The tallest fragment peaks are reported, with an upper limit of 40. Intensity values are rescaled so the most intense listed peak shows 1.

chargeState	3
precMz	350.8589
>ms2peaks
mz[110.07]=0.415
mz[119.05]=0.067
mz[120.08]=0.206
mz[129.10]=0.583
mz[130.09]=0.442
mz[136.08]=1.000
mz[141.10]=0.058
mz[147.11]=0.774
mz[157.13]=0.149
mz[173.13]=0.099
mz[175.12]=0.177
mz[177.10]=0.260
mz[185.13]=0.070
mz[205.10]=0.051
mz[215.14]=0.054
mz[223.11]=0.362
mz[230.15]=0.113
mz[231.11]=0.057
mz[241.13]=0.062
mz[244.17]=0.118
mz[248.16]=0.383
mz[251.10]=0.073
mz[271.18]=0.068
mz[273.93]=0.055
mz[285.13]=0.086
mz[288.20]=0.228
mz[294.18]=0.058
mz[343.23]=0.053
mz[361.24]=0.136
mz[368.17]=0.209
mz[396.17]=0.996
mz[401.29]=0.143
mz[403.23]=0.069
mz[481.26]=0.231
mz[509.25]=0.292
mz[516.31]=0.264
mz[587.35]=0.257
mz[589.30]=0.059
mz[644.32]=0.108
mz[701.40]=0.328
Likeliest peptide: EFHIYLTK
Certainty: highly likely
Modifications: none
Error: +0.3 ppm
Explained intensity: 60%
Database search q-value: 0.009
Order not shown by the fragments: E1-Y5
Peaks accounted for: 136.08 (imm Y), 396.17 (b3-H2O), 147.11 (y1), 129.10 (y1-H2O), 130.09 (y1-NH3), 110.07 (imm H), 248.16 (y2), 509.25 (b4-H2O), 120.08 (imm F), 361.24 (y3), 230.15 (y2-H2O), 285.13 (internal FH), 215.14 (internal LT), 343.23 (y3-H2O)

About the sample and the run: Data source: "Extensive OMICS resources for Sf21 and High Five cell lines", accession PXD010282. Species in the dataset: Spodoptera frugiperda and Trichoplusia ni. Peptides were generated by digestion with trypsin. Fragment m/z values are singly charged equivalents where a charge could be assigned, and as recorded otherwise.